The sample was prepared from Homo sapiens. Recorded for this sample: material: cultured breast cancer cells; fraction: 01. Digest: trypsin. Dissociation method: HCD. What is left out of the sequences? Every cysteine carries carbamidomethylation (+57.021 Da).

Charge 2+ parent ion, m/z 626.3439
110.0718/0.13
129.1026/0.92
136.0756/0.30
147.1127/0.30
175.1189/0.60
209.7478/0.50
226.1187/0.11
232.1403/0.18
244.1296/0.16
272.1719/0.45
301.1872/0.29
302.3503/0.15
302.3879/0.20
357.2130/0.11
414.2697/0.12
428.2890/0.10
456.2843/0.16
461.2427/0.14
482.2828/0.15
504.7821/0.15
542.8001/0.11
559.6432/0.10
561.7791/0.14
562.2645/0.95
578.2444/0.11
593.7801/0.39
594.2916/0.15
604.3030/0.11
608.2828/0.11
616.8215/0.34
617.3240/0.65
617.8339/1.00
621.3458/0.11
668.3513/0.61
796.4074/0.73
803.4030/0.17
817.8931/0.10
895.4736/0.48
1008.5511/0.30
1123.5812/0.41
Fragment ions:
m/z 175.1189: y1+ +R
m/z 232.1403: y2+ +G
m/z 482.2828: y4+ +HL
m/z 668.3513: y6+ +GE
m/z 796.4074: y7+ +Q
m/z 895.4736: y8+ +V
m/z 1008.5511: y9+ +L
m/z 504.7821: y9++
m/z 1123.5812: y10+ +D
m/z 244.1296: b2+ +KD
m/z 357.2130: b3+ +L
m/z 456.2843: b4+ +V
m/z 226.1187: b2-H2O+
m/z 428.2890: a4+
m/z 617.8339: precursor-NH3++
m/z 110.0718: imm H
Shortlist:
1. KDLVQGEHLGR (very high)
PTMs: none
Chemical formula: C53H90N18O17
Protein's organism: Homo sapiens